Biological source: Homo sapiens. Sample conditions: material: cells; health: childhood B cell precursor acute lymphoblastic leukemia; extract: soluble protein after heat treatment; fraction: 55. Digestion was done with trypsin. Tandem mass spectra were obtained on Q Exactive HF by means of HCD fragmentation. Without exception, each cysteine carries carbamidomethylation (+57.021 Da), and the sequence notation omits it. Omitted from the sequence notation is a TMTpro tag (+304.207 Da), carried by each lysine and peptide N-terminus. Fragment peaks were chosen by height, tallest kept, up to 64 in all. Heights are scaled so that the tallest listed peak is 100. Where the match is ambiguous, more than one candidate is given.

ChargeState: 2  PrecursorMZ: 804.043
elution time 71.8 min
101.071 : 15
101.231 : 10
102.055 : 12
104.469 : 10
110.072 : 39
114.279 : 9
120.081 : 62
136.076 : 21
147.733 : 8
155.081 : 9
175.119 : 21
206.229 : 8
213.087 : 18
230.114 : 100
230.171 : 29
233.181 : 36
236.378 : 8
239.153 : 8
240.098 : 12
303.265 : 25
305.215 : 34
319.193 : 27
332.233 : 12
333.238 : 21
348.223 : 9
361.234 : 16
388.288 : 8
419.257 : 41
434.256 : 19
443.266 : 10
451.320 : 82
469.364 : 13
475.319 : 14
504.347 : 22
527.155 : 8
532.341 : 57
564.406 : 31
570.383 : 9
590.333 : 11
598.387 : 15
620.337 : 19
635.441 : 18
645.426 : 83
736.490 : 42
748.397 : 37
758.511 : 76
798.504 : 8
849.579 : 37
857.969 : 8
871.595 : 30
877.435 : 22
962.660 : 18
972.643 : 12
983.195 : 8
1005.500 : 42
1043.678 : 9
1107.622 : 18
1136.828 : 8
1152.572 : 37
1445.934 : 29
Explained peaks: y1 at 451.320, y2 at 564.406, y3 at 635.441, y4 at 736.490, y5 at 849.579, y6 at 962.660, b1 at 419.257, b2 at 532.341, b3 at 645.426, b4 at 758.511, b5 at 871.595, b6 at 972.643, b7 at 1043.678, a2 at 504.347, whole tag at 305.215
Best match: NLLILTAIK (prob. 99%)
Modified residues: only the fixed ones
Formula: C63[13C]14H137N13[15N]4O18
Cleavages seen: 8 of 8
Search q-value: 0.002
Measured neutral mass: 1606.071 Da
Order taken from the database: none